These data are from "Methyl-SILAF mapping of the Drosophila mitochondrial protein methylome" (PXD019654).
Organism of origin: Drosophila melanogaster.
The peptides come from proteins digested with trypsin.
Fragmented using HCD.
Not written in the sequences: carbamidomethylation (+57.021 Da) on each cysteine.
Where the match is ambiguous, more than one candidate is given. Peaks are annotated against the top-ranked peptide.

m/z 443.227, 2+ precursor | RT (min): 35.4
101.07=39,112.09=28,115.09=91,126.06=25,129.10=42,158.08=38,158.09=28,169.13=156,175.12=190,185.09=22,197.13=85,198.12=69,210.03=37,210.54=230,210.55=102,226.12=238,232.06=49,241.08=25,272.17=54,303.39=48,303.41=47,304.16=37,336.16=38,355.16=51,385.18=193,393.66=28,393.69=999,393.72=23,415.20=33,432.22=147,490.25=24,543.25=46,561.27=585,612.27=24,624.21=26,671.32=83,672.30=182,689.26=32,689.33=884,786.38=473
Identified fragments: y1+ +R at 175.12, y2+ +E at 304.16, y3+ +Q at 432.22, y4+ +E at 561.27, y5+ +Q at 689.33, y6+ +P at 786.38, y6++ at 393.69, b2+ +VP at 197.13, y1-NH3+ at 158.09, y3-NH3+ at 415.20, y4-H2O+ at 543.25, y5-H2O+ at 671.32, y5-NH3+ at 672.30, y5-H2O++ at 336.16, y6-NH3++ at 385.18, a2+ at 169.13, int(PQ-CO) at 198.12, int(PQ) at 226.12, int(PQE) at 355.16, int(PQEQE) at 612.27, imm. Q at 101.07, imm. R-NH3 at 112.09
Sequence: VPQEQER
Estimated confidence: 99%
Modified residues: none; Calculated monoisotopic mass: 884.4352 Da; Matched intensity: 83%; Precursor neutral mass: 884.439 Da